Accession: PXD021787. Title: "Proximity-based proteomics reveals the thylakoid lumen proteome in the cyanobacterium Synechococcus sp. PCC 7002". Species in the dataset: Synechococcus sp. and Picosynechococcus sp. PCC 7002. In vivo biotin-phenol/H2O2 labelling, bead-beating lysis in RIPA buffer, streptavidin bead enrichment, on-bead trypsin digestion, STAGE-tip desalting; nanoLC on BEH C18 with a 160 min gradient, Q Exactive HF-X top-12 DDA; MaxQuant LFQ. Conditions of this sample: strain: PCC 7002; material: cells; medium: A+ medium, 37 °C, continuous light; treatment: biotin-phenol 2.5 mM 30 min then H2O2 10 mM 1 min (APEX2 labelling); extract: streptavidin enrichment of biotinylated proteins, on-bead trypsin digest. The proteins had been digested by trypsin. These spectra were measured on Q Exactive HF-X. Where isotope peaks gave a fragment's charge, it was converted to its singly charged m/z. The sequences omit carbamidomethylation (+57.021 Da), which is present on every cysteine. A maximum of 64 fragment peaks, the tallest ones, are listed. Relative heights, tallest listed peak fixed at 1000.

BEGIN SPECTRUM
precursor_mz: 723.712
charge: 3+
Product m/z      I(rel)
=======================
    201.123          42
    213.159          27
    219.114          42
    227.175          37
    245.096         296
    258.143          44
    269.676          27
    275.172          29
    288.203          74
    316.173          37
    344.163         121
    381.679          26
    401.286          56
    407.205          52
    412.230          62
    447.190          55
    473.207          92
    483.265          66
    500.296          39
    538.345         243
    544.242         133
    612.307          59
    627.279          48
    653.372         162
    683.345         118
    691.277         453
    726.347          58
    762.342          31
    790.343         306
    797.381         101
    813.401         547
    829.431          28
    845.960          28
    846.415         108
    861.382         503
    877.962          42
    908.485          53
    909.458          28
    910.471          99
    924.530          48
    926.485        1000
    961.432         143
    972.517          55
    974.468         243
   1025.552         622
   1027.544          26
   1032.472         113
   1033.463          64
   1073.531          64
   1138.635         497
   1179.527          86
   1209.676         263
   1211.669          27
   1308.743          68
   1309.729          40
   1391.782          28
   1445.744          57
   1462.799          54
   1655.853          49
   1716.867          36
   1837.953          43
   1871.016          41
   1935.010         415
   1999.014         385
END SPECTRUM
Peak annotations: 213.159 is int. LV | 227.175 is int. LL | 245.096 is int. PM[Oxidation] | 269.676 is y(4)^2 | 288.203 is y(2) | 344.163 is int. VPM[Oxidation] | 401.286 is y(3) | 407.205 is y(6)^2 | 447.190 is int. M[Oxidation]VEA | 473.207 is int. PM[Oxidation]VE | 538.345 is y(4) | 544.242 is int. PM[Oxidation]VEA | 653.372 is y(5) | 691.277 is int. PM[Oxidation]VEAM[Oxidation] | 797.381 is b(8)-64 | 813.401 is y(6) | 861.382 is b(8) | 877.962 is y(15)^2 | 909.458 is y(7)-17 | 926.485 is y(7) | 1025.552 is y(8) | 1138.635 is y(9) | 1209.676 is y(10) | 1308.743 is y(11) | 1391.782 is y(12)-64 | 1655.853 is y(14) | 1837.953 is y(16)-64 | 1935.010 is y(17)-64 | 1999.014 is y(17)
Assignment: AVPM[Oxidation]VEAM[Oxidation]VALVLCDHLLR (prob. 0.99)
Modified residues: oxidation on M4 and oxidation on M8; Molecular formula: C94H161N25O27S3; Matched intensity: 73%; Cleavages seen: 13 of 18; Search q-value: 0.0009; Neutral mass: 2168.114 Da